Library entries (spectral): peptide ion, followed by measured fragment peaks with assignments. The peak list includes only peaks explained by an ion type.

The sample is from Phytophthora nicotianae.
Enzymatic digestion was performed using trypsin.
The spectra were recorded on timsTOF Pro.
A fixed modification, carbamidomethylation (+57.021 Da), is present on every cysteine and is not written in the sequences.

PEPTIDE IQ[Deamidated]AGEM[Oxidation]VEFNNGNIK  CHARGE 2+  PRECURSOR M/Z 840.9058
1680.798(999) "parent"
1567.699(36) "y14"
1438.670(210) "y13"
1374.662(19) "y13-CH4SO"
1367.630(11) "y12"
1181.565(50) "y10"
1034.519(22) "y9"
935.456(77) "y8"
875.390(21) "b8"
808.903(20) "parent-CH4SO++"
746.343(44) "b7"
684.318(18) "y12++"
591.281(14) "y10++"
500.242(13) "b5"
243.138(12) "b2"
Confidence: high

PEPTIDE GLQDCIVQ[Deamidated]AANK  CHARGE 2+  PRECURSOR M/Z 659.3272
1317.644(543) "parent"
1171.536(13) "b11"
1147.544(999) "y10"
1130.520(359) "y10-NH3"
1129.535(434) "y10-H2O"
1057.506(54) "b10"
1039.477(18) "b10-H2O"
1019.484(829) "y9"
1001.474(29) "y9-H2O"
986.465(57) "b9"
968.453(25) "b9-H2O"
958.464(14) "a9"
915.430(28) "b8"
904.458(503) "y8"
786.378(108) "b7"
769.369(23) "b7-NH3"
744.426(416) "y7"
687.311(176) "b6"
670.291(37) "b6-NH3"
650.323(65) "parent-H2O++"
631.341(587) "y6"
630.822(48) "y11++"
622.305(29) "y11-NH3++"
557.210(87) "b5-NH3"
532.274(367) "y5"
515.251(56) "y5-NH3"
488.216(34) "internal DCIV"
452.738(20) "y8++"
414.199(62) "b4"
404.126(58) "internal QDC"
403.232(120) "y4"
397.174(17) "b4-NH3"
332.194(67) "y3"
299.174(79) "b3"
276.065(19) "internal DC"
271.177(15) "a3"
261.157(49) "y2"
Confidence: high

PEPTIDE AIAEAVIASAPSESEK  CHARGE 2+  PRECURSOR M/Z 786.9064
1388.708(41) "y14"
1279.675(25) "b14-H2O"
1188.616(225) "y12"
1018.509(753) "y10"
994.575(22) "b11"
905.423(999) "y9"
879.495(26) "b10-H2O"
834.386(516) "y8"
826.458(31) "b9"
816.383(28) "y8-H2O"
739.434(55) "b8"
676.322(208) "y6"
668.398(59) "b7"
555.318(346) "b6"
530.209(19) "internal PSESE"
527.320(70) "a6"
385.204(76) "b4"
363.188(23) "y3"
Confidence: high